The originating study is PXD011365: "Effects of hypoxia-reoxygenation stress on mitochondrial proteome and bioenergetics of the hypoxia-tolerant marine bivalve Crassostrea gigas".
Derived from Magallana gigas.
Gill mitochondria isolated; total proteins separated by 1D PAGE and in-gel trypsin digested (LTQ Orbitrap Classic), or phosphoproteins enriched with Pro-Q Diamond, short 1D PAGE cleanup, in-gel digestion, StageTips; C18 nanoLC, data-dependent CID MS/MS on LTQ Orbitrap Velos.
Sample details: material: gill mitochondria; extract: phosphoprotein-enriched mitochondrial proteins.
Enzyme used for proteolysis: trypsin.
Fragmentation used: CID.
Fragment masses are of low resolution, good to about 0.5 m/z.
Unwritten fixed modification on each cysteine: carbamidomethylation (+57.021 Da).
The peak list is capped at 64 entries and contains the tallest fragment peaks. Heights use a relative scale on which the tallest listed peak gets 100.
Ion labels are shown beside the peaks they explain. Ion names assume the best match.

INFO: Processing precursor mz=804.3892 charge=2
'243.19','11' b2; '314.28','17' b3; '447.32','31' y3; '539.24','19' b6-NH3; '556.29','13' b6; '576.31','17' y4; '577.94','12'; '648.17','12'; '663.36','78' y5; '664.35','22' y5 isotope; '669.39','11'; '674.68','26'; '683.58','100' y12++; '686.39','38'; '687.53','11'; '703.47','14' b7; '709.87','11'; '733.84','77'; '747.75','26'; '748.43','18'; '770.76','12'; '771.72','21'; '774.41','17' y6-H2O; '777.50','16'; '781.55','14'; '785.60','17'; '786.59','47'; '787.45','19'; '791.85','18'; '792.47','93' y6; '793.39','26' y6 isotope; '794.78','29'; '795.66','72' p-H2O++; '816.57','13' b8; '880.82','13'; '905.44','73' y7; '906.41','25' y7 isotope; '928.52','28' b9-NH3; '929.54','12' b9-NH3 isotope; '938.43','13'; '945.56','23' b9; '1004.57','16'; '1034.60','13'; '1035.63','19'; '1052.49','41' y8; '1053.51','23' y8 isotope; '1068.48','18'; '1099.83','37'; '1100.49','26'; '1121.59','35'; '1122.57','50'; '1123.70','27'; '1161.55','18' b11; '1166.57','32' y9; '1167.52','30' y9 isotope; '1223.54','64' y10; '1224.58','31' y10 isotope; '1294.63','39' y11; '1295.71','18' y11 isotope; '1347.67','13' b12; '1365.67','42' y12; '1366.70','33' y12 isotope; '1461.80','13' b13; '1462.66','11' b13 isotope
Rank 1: IEAAGNFLESEWNK (95%)
Chemical formula: C72H106N18O24; Calculated monoisotopic mass: 1606.7627 Da; Share of listed intensity explained: 61%; Backbone bonds with an ion: 12 of 13; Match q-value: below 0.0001; Neutral mass: 1606.764 Da